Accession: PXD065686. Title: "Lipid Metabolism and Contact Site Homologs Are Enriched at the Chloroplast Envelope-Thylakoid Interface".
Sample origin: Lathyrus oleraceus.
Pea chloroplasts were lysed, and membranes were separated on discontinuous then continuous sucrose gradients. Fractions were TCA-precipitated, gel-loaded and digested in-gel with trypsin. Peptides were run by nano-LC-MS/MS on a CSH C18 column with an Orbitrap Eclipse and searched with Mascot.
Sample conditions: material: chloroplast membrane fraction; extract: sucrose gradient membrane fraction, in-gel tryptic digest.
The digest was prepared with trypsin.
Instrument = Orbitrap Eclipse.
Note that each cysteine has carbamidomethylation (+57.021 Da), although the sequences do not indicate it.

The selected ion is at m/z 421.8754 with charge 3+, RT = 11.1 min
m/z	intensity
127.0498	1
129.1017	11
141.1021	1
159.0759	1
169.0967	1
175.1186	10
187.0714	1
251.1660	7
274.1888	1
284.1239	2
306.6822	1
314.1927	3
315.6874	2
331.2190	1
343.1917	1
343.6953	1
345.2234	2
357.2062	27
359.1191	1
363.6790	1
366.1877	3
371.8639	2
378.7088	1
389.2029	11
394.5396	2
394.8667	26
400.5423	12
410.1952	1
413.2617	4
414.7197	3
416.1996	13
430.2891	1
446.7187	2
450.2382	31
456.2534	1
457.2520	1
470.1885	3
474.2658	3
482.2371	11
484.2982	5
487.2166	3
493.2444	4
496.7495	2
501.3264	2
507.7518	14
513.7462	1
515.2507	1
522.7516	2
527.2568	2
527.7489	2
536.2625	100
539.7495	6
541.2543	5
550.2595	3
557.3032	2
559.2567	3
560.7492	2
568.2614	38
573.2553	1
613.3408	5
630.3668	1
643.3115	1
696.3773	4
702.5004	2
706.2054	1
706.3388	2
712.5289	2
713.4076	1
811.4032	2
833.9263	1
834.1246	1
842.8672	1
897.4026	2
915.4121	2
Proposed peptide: KGDADM[Oxidation]EAVRR (confidence 0.99)
Molecular formula: C49H86N18O19S
Calculated monoisotopic mass: 1262.6037 Da
Cleavages seen: 10 of 10
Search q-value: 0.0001
Protein: Inactive ATP-dependent zinc metalloprotease FTSHI 5 (KIW84_063900, A0A9D4WB26)
Position in protein: 148-158
Species: Pisum sativum
Precursor neutral mass: 1262.604 Da
Fragment assignments:
b2-17	169.0967
y1	175.1186
y4^2+	251.1660
b3-17	284.1239
y5-18^2+	306.6822
y2-17	314.1927
y5^2+	315.6874
y2	331.2190
y6-64^2+	357.2062
int(GDAD)	359.1191
y6^2+	389.2029
p-64^3+	400.5423
y3-17	413.2617
y7-64^2+	414.7197
p-17^3+	416.1996
y3	430.2891
y7^2+	446.7187
y8-64^2+	450.2382
int(EAVR)	456.2534
b5-17	470.1885
y8^2+	482.2371
y4-17	484.2982
b5	487.2166
y4	501.3264
y9-64^2+	507.7518
y10-64^2+	536.2625
y9^2+	539.7495
y10-18^2+	559.2567
y10^2+	568.2614
y5-17	613.3408
y5	630.3668
y6-64	713.4076